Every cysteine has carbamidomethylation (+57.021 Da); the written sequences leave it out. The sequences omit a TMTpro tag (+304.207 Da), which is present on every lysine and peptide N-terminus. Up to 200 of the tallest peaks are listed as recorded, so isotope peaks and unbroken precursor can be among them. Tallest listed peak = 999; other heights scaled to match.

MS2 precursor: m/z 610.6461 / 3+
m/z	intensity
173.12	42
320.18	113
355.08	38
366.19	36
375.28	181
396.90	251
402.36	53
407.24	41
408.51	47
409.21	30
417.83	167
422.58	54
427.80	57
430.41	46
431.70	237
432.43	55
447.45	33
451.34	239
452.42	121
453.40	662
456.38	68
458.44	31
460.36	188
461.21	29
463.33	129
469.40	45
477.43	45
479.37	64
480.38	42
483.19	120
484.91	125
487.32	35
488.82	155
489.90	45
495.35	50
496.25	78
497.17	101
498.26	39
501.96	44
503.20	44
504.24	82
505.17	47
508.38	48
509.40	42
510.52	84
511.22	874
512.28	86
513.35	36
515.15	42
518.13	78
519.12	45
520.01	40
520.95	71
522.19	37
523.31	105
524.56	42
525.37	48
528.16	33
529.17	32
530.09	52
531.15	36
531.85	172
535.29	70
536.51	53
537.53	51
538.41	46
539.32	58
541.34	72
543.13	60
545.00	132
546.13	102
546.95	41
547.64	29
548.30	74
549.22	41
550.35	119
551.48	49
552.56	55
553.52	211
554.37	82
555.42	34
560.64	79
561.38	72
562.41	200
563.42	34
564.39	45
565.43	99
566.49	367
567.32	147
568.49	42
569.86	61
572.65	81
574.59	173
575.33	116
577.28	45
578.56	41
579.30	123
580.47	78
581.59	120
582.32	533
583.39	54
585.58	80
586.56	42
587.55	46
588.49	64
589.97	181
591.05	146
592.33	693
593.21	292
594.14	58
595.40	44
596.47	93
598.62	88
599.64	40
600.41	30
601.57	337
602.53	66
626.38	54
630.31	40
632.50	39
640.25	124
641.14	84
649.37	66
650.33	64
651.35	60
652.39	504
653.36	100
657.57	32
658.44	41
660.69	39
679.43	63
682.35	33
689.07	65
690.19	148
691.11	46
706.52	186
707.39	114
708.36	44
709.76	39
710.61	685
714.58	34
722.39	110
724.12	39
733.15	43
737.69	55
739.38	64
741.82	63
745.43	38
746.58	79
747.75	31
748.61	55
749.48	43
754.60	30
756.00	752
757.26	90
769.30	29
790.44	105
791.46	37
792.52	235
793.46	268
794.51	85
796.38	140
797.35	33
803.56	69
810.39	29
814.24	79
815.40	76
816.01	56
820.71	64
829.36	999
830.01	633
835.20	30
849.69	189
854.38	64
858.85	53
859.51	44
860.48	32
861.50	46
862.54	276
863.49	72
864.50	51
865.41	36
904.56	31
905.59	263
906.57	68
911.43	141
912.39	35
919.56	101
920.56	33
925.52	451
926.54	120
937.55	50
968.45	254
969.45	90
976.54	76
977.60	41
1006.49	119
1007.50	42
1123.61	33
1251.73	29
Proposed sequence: FAEPIGGFQCVFPG, 0.90
Modified residues: only the fixed ones
Elemental formula: C80[13C]7H125N17[15N]2O22S
Calculated mass: 1828.9143 Da
Precursor error: +1.2 ppm
Share of listed intensity explained: 20%
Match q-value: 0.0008
Observed mass: 1828.916 Da
Termini: one end was not made by the enzyme
Stretches of unproven order: F1-A2, P4-I5, P13-G14
Peak assignments: y2 (173.12); y3 (320.18); b7^2 (488.82); b2 (523.31); b8^2 (562.41); y5 (579.30); b3 (652.39); b3+i (653.36); b10^2 (706.52); b11^2 (756.00); b12^2 (829.36); y7 (854.38); b5 (862.54); b5+i (863.49); y8 (911.43); y8+i (912.39); b6 (919.56); b6+i (920.56); y9 (968.45); y9+i (969.45); b7 (976.54); b7+i (977.60); b8 (1123.61); b9 (1251.73)

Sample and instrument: Biological source: Homo sapiens. Sample conditions: material: retina (macular punch inferior to fovea); mixed in multiplex: post-mortem interval 12 h and 18 h, 7 donors; fraction: high pH fraction 29% acetonitrile. Digestion enzyme: trypsin. Instrument: Orbitrap Eclipse; fragmentation: CID. The fragment scans are low resolution (about ±0.5 m/z).